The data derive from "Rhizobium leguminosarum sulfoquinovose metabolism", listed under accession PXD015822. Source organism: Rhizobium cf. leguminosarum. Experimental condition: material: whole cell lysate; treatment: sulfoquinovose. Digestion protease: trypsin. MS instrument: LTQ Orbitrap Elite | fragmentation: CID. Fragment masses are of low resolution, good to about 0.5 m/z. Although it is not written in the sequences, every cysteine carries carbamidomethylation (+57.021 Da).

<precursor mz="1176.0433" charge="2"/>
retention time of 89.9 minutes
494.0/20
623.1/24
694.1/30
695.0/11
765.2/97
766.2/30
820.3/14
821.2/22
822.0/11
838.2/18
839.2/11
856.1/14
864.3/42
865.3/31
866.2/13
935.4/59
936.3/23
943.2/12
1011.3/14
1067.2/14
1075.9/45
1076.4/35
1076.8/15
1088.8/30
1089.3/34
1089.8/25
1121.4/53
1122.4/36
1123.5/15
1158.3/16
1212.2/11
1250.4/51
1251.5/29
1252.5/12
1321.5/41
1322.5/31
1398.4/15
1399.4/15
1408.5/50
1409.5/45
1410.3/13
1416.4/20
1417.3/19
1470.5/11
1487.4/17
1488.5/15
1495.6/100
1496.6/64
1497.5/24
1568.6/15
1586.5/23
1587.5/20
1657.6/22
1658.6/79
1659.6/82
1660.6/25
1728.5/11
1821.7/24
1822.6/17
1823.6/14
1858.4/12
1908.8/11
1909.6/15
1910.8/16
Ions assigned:
494.0 y4
623.1 y5
694.1 y6
765.2 y7
864.3 y8
935.4 y9
1121.4 y10
1250.4 y11
1321.5 y12
1408.5 y13
1495.6 y14
1658.6 y15
1821.7 y16
1908.8 y17
1089.3 y20^2+
856.1 b8
943.2 b9
1416.4 b13
1487.4 b14
1586.5 b15
1657.6 b16
1728.5 b17
838.2 b8-H2O
1212.2 b12-H2O
1398.4 b13-H2O
1399.4 b13-NH3
1568.6 b15-H2O
695.0 y6 M+1
766.2 y7 M+1
936.3 y9 M+1
1122.4 y10 M+1
1251.5 y11 M+1
1322.5 y12 M+1
1409.5 y13 M+1
1417.3 b13 M+1
1488.5 b14 M+1
1496.6 y14 M+1
1587.5 b15 M+1
1659.6 y15 M+1
1822.6 y16 M+1
1909.6 y17 M+1
Likeliest peptide: SSGPNSYYSSAEWAVAAEYAIK [secure, 99%]
PTMs: none | Formula: C106H151N25O36 | Monoisotopic mass: 2350.0754 Da | Share of listed intensity explained: 75% | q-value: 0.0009 | Precursor neutral mass: 2350.072 Da | Stretches of unproven order: G3-N5, Y19-K22